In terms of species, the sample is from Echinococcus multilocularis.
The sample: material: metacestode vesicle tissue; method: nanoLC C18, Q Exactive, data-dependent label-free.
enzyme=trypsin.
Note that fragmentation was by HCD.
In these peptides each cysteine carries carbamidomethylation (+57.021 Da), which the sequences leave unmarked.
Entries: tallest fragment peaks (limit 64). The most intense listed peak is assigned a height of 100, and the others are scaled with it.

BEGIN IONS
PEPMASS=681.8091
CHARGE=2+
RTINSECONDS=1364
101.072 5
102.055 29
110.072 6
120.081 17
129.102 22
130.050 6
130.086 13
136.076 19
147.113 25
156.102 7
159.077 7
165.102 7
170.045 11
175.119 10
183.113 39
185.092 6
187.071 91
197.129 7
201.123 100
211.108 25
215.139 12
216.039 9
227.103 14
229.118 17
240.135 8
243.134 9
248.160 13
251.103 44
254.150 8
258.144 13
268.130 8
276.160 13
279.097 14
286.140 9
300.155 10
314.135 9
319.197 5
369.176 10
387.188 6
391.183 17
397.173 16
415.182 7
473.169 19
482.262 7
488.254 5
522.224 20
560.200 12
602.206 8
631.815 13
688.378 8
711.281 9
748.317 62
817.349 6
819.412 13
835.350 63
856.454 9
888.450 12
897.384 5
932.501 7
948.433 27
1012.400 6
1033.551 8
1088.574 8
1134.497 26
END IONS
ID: EVGEISPEMDEK
How sure: near certain, 99%
Competing matches: n/a
Modifications: none | Elemental formula: C56H91N13O24S | Calculated mass: 1361.6021 Da | Precursor mass error: +1.2 ppm | Cleavages seen: 8 of 11 | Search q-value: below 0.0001 | Taxon: Echinococcus multilocularis | Observed mass: 1361.604 Da | Residues whose order the peaks leave open: E1-V2, P7-E8, D10-E11
Interpreted peaks:
| m/z | ion |
|---|---|
| 147.113 | y1+ |
| 391.183 | y3+ |
| 522.224 | y4+ |
| 748.317 | y6+ |
| 835.350 | y7+ |
| 948.433 | y8+ |
| 1134.497 | y10+ |
| 229.118 | b2+ |
| 286.140 | b3+ |
| 415.182 | b4+ |
| 129.102 | y1-H2O+ |
| 130.086 | y1-NH3+ |
| 211.108 | b2-H2O+ |
| 268.130 | b3-H2O+ |
| 397.173 | b4-H2O+ |
| 102.055 | a1+ |
| 201.123 | a2+ |
| 258.144 | a3+ |
| 387.188 | a4+ |
| 159.077 | int. GE-CO |
| 185.092 | int. SP |
| 187.071 | int. GE |
| 215.139 | int. EI-CO |
| 227.103 | int. PE |
| 243.134 | int. EI |
| 300.155 | int. GEI |
| 314.135 | int. SPE |
| 473.169 | int. PEMD |